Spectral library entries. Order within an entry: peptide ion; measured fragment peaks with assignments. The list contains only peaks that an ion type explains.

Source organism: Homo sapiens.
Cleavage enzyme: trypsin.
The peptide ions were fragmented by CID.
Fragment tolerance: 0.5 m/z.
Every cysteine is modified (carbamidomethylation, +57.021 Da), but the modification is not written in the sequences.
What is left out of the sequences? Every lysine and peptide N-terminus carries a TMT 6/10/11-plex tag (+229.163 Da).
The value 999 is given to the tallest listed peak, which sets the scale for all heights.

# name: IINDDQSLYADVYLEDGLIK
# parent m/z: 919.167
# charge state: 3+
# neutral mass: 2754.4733
376.22 ... 999 y1,
377.30 ... 198 y1 isotope,
489.34 ... 726 y2,
490.32 ... 268 y2 isotope,
602.34 ... 122 y3,
659.30 ... 322 y4,
660.27 ... 130 y4 isotope,
756.40 ... 99 y5-H2O,
774.42 ... 226 y5,
789.31 ... 727 b12++,
814.24 ... 105 y12++,
870.82 ... 458 y13++ or b13++,
903.29 ... 267 y6,
904.34 ... 171 y6 isotope,
926.82 ... 90 b14++,
991.88 ... 333 b15++,
1016.48 ... 181 y7,
1017.62 ... 103 y7 isotope,
1077.99 ... 758 b17++,
1128.54 ... 286 b8,
1129.60 ... 216 b8 isotope,
1133.78 ... 178 b18++,
1179.49 ... 100 y8,
1291.62 ... 122 b9,
1576.82 ... 170 b12,
1740.82 ... 78 y13
Reliability: 0.99

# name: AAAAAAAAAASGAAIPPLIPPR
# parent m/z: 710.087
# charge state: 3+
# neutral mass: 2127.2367
369.22 ... 193 y3,
370.27 ... 47 y3 isotope,
482.29 ... 27 y4,
578.57 ... 195 b13++,
614.05 ... 603 b14++,
670.62 ... 999 b15++,
701.21 ... 26 y15++,
789.36 ... 520 y7,
880.95 ... 221 b19++,
902.41 ... 59 y8,
1339.62 ... 51 b15
Reliability: 0.99